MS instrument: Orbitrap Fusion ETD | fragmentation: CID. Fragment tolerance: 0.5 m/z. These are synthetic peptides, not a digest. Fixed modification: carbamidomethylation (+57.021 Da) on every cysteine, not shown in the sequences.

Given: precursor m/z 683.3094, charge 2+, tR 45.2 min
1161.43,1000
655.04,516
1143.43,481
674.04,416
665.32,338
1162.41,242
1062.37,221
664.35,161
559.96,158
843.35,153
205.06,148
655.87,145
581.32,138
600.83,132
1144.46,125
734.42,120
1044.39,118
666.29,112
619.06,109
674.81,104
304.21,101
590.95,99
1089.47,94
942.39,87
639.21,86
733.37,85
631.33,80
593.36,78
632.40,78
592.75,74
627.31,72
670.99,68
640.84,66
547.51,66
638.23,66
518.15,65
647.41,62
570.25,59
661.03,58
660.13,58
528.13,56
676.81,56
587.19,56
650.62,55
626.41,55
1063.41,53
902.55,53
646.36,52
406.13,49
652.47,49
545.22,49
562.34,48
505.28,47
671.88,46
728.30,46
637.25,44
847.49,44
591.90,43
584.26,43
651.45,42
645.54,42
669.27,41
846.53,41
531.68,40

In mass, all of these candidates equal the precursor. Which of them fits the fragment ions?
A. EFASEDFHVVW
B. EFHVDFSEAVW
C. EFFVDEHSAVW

C

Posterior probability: 0.99
Fragment annotation: {"205.06": "y1", "304.21": "y2", "728.30": "y6", "843.35": "y7", "942.39": "y8", "1089.47": "y9", "545.22": "y9 2+", "619.06": "y10 2+", "638.23": "b5", "1062.37": "b9", "1161.43": "b10", "406.13": "b3-H2O", "505.28": "b4-H2O", "1044.39": "b9-H2O", "1143.43": "b10-H2O", "581.32": "b10 2+ or y5-H2O", "674.04": "prec-H2O 2+", "1063.41": "b9 13C", "1144.46": "b10-H2O 13C", "1162.41": "b10 13C"}